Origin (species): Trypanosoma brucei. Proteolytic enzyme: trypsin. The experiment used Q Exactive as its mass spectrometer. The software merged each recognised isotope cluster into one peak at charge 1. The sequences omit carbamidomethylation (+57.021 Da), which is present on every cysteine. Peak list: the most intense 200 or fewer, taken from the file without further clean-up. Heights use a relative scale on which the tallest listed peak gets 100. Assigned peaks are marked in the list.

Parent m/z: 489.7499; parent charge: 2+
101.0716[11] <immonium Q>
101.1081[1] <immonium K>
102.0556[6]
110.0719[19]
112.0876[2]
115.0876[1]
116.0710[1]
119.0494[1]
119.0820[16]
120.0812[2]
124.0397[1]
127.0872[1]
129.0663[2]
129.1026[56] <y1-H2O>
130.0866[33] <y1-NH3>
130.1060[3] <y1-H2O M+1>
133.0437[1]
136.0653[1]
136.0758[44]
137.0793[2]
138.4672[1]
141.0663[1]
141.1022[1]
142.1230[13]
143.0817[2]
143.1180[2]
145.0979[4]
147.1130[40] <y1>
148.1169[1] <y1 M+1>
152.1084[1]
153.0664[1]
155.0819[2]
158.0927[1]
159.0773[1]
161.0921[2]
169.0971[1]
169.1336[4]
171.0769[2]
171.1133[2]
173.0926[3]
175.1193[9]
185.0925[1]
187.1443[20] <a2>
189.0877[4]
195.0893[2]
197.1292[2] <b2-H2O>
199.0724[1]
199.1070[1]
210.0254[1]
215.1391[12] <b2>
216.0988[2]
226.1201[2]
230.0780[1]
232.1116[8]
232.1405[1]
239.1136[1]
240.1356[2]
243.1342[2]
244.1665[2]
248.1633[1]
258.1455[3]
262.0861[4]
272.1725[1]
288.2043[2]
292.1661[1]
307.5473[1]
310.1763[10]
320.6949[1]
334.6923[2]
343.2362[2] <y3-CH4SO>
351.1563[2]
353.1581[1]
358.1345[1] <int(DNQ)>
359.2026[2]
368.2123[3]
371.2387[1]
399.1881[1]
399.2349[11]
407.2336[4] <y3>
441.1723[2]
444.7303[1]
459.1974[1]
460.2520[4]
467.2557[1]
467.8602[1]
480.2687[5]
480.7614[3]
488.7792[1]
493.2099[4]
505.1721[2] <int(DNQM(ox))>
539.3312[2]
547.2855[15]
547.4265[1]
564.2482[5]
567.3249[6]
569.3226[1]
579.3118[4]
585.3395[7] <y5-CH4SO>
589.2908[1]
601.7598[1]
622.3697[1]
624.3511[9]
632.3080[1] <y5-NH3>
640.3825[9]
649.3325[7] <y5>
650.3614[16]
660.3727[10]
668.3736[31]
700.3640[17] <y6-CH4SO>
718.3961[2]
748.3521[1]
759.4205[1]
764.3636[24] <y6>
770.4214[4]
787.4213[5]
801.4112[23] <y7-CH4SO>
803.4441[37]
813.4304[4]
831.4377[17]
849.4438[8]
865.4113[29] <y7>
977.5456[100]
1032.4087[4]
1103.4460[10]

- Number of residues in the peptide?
  A total of 8 residues.

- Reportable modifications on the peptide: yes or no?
  Yes. The peptide carries the following: oxidation on M6.

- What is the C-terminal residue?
  Lysine, written K.

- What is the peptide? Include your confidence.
  ITDNQM(ox)IK
Chance of being right: 0.98

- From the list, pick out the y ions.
  y1, y3, y5, y6 and y7.

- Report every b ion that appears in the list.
  b2.